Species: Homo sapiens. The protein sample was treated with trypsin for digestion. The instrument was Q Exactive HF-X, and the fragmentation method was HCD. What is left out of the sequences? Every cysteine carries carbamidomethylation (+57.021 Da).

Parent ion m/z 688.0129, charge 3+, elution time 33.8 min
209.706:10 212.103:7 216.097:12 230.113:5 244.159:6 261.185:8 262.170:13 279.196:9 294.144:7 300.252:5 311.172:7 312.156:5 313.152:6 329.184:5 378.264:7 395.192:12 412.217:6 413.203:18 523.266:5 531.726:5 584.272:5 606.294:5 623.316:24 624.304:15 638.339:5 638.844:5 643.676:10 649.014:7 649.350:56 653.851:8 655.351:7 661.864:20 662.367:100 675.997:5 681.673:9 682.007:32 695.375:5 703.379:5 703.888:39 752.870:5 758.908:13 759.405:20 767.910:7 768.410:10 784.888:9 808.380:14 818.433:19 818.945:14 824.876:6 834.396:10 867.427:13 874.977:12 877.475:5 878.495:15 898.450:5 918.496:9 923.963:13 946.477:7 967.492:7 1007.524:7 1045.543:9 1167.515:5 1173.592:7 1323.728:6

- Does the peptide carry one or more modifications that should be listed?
  Yes, the peptide carries phosphorylation on T6, a heavy SILAC label on R9 and a SILAC label on K18.

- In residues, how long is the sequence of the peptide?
  Peptide length = 18 residues.

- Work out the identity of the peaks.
    662.367 y_12^2+
  703.888 y_13-98^2+
  682.007 p-18^3+
  818.433 y_15-98^2+
  413.203 b_4-17
  878.495 y_8
  808.380 y_14-17^2+
  262.170 y_2-17
  923.963 y_16^2+
  867.427 y_15^2+
  216.097 b_2
  874.977 y_16-98^2+
  768.410 y_14-98^2+ isotope
  279.196 y_2
  918.496 y_17-98^2+
  261.185 y_2-18
  653.851 y_12-17^2+
  767.910 y_14-98^2+
  655.351 p-98^3+
  967.492 y_17^2+
  311.172 b_3-18
  212.103 int(TQ-18)
  378.264 y_3
  1007.524 y_9
  1323.728 y_12
  412.217 b_4-18
  230.113 int(TQ)
  752.870 y_13^2+
  584.272 b_10-17^2+
  312.156 b_3-17
  329.184 b_3
  1167.515 b_10-17

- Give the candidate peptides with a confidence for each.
  1. QSLTQT(ph)PGR(+6)EPSTSQVQK(+4), 99%